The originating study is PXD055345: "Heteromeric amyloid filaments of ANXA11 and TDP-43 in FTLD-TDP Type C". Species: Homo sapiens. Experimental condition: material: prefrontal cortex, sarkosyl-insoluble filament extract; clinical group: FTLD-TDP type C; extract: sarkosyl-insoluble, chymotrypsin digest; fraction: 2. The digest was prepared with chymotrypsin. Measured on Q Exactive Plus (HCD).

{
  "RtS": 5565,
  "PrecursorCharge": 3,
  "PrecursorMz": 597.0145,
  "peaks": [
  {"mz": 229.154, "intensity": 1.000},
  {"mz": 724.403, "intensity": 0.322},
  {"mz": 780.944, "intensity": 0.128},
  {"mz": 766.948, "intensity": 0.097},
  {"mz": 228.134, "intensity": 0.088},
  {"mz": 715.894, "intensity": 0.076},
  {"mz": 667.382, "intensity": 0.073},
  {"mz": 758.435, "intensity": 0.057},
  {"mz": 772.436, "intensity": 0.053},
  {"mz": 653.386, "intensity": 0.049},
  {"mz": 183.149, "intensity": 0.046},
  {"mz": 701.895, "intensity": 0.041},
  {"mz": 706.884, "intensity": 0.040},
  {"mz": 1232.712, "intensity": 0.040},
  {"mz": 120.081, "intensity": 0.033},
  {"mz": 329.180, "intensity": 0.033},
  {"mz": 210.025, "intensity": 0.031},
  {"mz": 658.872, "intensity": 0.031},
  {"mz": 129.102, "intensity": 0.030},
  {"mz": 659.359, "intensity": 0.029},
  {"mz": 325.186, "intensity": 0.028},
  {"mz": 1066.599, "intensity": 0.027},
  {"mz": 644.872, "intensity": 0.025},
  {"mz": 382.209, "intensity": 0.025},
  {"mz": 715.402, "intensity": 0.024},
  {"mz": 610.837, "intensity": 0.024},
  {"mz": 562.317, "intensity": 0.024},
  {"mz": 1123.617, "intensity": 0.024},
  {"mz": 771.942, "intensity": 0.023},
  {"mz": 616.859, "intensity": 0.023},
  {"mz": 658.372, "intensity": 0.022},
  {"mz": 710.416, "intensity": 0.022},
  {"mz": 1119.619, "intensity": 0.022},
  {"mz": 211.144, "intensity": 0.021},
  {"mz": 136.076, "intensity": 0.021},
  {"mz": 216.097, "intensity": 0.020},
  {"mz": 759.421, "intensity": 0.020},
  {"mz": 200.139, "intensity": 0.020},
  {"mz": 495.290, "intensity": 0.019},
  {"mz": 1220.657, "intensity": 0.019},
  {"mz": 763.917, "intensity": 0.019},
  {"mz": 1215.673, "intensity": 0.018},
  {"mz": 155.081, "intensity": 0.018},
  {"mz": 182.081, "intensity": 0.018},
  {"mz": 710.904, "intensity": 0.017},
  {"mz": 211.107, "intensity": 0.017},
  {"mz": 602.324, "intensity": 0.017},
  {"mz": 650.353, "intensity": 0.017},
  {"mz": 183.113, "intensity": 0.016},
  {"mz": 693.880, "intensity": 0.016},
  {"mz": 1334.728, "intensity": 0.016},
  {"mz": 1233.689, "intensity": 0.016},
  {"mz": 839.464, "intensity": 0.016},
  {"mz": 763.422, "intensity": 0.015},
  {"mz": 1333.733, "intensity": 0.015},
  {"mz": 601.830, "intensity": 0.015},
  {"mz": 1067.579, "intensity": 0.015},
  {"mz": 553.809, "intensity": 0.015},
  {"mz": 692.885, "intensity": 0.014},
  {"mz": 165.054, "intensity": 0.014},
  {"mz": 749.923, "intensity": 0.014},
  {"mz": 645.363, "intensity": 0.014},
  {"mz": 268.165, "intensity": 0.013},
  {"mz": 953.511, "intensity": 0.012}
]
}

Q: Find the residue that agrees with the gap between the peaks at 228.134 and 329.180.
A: The interval measures 101.046 and matches threonine (T), residue mass 101.048.

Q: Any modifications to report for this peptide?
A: Modifications to report: none.

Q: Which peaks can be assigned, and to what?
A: 155.081 internal-GP, 200.139 a2, 211.107 b2-NH3, 211.144 y2-H2O, 216.097 internal-NT, 228.134 b2, 229.154 y2, 268.165 internal-LGP, 325.186 internal-PLN, 329.180 b3, 382.209 internal-GPLN, 562.317 b11++, 601.830 b12-H2O++, 602.324 b12-NH3++, 610.837 b12++, 658.372 b13-H2O++, 658.872 b13-NH3++, 667.382 b13++, 715.402 b14-H2O++, 715.894 b14-NH3++, 724.403 b14++, 771.942 b15-H2O++, 772.436 b15-NH3++, 780.944 b15++, 839.464 b7, 953.511 b9, 1066.599 b10, 1123.617 b11, 1220.657 b12

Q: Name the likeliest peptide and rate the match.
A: INTPRKEGGLGPLNIPL (99%)